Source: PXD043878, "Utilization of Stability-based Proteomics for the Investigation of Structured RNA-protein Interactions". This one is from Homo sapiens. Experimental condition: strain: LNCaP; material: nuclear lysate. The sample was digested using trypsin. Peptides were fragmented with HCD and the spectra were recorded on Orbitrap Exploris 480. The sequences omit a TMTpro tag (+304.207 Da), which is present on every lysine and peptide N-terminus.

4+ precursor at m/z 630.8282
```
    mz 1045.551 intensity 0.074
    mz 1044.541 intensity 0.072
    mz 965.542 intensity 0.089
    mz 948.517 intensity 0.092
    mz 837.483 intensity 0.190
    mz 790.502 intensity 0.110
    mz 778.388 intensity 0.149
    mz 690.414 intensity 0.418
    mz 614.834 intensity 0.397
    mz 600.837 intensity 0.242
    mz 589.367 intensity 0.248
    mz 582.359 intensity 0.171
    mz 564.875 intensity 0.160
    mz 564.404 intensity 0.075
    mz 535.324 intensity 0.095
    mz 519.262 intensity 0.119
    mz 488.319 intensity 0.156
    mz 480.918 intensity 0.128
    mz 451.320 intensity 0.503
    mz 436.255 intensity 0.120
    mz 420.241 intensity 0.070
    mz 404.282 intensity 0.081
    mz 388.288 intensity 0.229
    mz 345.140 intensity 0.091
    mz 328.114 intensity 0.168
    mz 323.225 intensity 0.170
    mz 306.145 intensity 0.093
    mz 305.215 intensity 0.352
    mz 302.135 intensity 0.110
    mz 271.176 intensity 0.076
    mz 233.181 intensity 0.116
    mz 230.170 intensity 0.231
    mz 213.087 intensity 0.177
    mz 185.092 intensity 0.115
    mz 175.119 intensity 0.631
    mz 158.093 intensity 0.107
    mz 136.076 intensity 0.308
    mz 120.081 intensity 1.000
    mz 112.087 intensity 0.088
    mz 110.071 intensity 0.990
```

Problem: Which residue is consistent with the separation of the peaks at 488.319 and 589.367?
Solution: Difference 101.048, in line with threonine (T) (residue mass 101.048).

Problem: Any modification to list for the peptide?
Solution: No modification to report.

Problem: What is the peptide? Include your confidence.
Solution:
1. MVLSRPCHPDDQFTTSILR (firm)

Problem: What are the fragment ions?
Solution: 110.071 is imm. H, 112.087 is imm. R-NH3, 120.081 is imm. F, 158.093 is y_1-NH3, 175.119 is y_1, 185.092 is int(PD-CO), 213.087 is int(PD), 271.176 is y_2-NH3, 305.215 is cleaved tag, 328.114 is int(PDD), 436.255 is b_1, 480.918 is b_10^3, 488.319 is y_4, 519.262 is b_11^3, 535.324 is b_2, 589.367 is y_5, 614.834 is b_8^2, 690.414 is y_6, 778.388 is b_11^2, 837.483 is y_7, 948.517 is y_8-NH3, 965.542 is y_8

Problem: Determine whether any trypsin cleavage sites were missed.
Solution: None were missed.